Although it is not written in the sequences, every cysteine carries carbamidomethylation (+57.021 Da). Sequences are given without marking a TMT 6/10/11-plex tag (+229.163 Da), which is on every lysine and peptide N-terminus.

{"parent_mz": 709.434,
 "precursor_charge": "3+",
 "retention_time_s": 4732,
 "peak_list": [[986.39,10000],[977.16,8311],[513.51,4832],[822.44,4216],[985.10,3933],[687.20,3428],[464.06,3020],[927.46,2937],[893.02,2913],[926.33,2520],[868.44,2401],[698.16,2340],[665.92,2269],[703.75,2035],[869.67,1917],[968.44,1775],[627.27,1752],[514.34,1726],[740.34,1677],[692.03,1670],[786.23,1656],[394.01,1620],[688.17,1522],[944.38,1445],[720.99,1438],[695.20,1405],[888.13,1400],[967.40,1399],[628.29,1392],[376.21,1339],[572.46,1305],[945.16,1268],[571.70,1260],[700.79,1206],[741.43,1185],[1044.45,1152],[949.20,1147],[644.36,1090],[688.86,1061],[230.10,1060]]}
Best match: LNTEVASVVVQLLSIRR (strong, 90%)
Modifications: only the fixed ones; Monoisotopic mass: 2125.2786 Da; Matched intensity: 34%; Backbone bonds with an ion: 6 of 16; Source protein: Insulin receptor substrate 4 (IRS4, O14654); Organism: Homo sapiens; Residues the ladder does not order: N2-E4, A6-S7, V10-L12, L13-R17
Peak assignments: 513.51 is b_8-H2O^2 | 571.70 is b_9^2 | 627.27 is y_5-NH3 | 644.36 is y_5 | 687.20 is b_4 | 688.17 is b_4 13C | 740.34 is y_6-NH3 | 786.23 is b_5 | 868.44 is y_7-NH3 | 893.02 is y_16^2 | 926.33 is b_7-H2O | 927.46 is b_7-NH3 | 944.38 is b_7 | 967.40 is b_16-H2O^2 or y_8-NH3

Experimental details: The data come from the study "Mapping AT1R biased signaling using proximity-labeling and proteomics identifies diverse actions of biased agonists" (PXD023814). Sample: Homo sapiens. Sample conditions: material: cells (streptavidin-enriched proximity-labeled proteins); genotype: doxycycline-inducible AT1R-APEX overexpression; extract: biotin-streptavidin enrichment; method: TMT multiplexed labeling, Orbitrap. Proteolytic enzyme: trypsin. Fragmentation was carried out by CID. Fragments were measured at unit resolution, so match them within 0.5 m/z.